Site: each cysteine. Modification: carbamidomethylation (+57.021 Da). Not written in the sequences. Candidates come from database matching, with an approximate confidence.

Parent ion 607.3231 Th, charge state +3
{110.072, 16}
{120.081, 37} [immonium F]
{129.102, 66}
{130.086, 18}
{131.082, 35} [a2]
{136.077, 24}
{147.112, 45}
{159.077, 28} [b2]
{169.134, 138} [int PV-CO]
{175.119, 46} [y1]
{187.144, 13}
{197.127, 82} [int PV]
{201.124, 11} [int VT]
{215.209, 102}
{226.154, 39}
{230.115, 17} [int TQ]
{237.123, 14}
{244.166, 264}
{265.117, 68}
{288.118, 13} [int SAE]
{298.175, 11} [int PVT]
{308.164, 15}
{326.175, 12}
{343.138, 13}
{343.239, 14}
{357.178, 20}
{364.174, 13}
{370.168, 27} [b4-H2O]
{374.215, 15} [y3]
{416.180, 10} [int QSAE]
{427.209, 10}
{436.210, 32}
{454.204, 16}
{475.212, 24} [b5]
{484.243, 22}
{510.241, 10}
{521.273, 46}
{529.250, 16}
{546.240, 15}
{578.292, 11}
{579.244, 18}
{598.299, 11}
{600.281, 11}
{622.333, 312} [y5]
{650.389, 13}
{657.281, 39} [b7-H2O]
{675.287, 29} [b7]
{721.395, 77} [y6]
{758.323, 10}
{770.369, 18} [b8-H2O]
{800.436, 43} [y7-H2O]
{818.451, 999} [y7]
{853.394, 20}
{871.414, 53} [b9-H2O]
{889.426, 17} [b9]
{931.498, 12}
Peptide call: SATQSAEITIPVTFQAR (prob. 0.99)
Modifications: none; Precursor mass error: -0.1 ppm; Explained intensity: 67%; Backbone bonds with an ion: 9 of 16; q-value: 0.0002; Source protein: Heat shock protein beta-1 (HSPB1, Q3T149); Location: 168-184; Protein's organism: Bos taurus; Residues whose order the peaks leave open: S1-A2, T3-S5, A6-E7, I8-T9, T13-F14, Q15-A16

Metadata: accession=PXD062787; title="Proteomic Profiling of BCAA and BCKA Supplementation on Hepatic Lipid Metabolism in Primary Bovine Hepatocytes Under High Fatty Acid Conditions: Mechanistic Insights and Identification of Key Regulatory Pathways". The sample comes from Bos taurus. Recorded for this sample: material: primary hepatocytes; treatment: BCAA supplementation (33% extra valine, leucine, isoleucine); medium: serum-free medium mimicking early postpartum plasma with 1 mM fatty acids; time: 72 h. The peptides come from proteins digested with trypsin. MS/MS acquired on Q Exactive.